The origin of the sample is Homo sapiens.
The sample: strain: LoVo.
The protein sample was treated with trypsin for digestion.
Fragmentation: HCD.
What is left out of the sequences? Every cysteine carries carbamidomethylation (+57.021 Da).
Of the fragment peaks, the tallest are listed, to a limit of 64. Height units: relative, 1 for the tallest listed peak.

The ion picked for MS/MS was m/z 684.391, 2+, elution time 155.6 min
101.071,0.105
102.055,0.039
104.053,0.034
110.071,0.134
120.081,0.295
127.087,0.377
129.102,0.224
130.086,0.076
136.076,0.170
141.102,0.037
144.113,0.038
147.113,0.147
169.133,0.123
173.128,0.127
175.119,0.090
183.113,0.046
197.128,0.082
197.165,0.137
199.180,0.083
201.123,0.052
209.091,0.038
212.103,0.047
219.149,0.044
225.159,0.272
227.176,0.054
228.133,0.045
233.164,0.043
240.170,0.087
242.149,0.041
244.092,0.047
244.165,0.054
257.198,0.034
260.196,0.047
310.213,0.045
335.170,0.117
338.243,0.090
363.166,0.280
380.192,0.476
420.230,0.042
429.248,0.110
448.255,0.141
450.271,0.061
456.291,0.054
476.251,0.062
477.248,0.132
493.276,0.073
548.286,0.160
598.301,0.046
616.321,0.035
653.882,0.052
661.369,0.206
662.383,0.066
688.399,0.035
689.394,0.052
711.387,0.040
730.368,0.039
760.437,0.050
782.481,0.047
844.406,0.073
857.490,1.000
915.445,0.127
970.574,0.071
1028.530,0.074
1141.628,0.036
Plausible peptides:
#1 (carb)-EPKLPVLAGCLK | 0.95
PTMs: carbamylation on the N-terminus
Elemental formula: C61H106N16O17S
Monoisotopic mass: 1366.7643 Da
Matched intensity: 42%
Neutral mass: 1366.767 Da
Order not fixed by the main ion series: E1-K3
Explained peaks:
  147.113 y1
  260.196 y2
  420.230 y3
  477.248 y4
  548.286 y5
  661.369 y6
  760.437 y7
  857.490 y8
  429.248 y8 2+
  970.574 y9
  129.102 y1-H2O
  130.086 y1-NH3
  380.192 b3-H2O
  493.276 b4-H2O
  689.394 b6-H2O
  242.149 LAG internal
  310.213 LPV internal
  598.301 PVLAGC internal
  102.055 immonium E